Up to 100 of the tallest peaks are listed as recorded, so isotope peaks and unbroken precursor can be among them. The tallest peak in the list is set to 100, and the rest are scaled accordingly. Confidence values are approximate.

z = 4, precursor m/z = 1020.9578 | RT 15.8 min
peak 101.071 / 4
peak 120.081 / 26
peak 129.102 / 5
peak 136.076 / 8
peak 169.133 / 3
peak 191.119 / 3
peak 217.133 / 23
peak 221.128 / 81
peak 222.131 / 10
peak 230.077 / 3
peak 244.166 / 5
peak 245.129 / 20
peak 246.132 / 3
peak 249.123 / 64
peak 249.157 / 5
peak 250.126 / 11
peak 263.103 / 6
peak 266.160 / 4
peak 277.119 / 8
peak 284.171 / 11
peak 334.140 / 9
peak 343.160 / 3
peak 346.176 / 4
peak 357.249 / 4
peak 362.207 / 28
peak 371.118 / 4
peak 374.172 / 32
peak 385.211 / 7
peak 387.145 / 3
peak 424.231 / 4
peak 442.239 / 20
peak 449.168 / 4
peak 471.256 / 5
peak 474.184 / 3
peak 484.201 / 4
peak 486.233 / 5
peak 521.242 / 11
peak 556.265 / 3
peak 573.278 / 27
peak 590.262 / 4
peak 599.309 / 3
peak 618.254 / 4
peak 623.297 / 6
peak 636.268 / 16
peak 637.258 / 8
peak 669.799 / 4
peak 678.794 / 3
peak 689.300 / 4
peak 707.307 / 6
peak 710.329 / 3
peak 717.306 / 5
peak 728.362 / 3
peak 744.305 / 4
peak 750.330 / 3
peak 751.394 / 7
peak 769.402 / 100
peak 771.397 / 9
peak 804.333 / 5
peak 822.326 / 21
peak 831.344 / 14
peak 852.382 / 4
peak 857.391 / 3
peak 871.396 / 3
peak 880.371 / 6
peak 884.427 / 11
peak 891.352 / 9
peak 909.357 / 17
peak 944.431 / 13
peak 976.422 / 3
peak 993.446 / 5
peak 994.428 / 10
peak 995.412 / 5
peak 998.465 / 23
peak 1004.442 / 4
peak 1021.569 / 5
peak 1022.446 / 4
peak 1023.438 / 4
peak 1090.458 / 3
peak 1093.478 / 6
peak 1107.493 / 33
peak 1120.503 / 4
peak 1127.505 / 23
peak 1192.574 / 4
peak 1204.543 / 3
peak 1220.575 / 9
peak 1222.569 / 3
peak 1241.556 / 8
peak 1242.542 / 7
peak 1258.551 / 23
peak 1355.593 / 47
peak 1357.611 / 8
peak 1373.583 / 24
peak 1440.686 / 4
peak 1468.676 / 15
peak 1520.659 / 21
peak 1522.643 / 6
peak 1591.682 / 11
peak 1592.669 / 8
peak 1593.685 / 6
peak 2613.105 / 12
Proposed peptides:
* TFLYSEEQKDNIPFEFDADSLAFDMENDPVMGTHK	99%
PTMs: none
Formula: C181H262N42O62S2
Mass error: -1.5 ppm
Cleavages seen: 18 of 34
Measured neutral mass: 4079.802 Da
Peaks accounted for:
ion	m/z
imm(Q)	101.071
imm(F)	120.081
y1-H2O	129.102
imm(Y)	136.076
internal PF-CO	217.133
a2	221.128
a2 M+1	222.131
internal DN	230.077
internal PF	245.129
internal PF M+1	246.132
b2	249.123
b2 M+1	250.126
internal FD	263.103
y2-H2O	266.160
internal FE	277.119
y2	284.171
internal FDA	334.140
internal DNI	343.160
b3	362.207
internal PFE	374.172
y7(2+)	385.211
y4-H2O	424.231
y4	442.239
internal FDAD	449.168
internal KDNI	471.256
internal SEEQ	474.184
internal QKDN	486.233
internal PFEF	521.242
y5	573.278
internal PVMGTH	623.297
y17(3+)	636.268
b11-NH3(2+)	669.799
internal PFEFDA	707.307
y7-H2O	751.394
y7	769.402
b7-H2O	852.382
y8	884.427
y9	998.465
y20(2+)	1120.503
y10	1127.505
b10	1241.556
y11	1258.551
b11	1355.593
y12	1373.583
b12	1468.676
y13	1520.659
y14	1591.682
y23	2613.105

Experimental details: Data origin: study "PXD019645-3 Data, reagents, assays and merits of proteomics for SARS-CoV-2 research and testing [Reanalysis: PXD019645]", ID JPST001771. The sample: material: cells. Protease used: trypsin. Recorded on Orbitrap Fusion Lumos.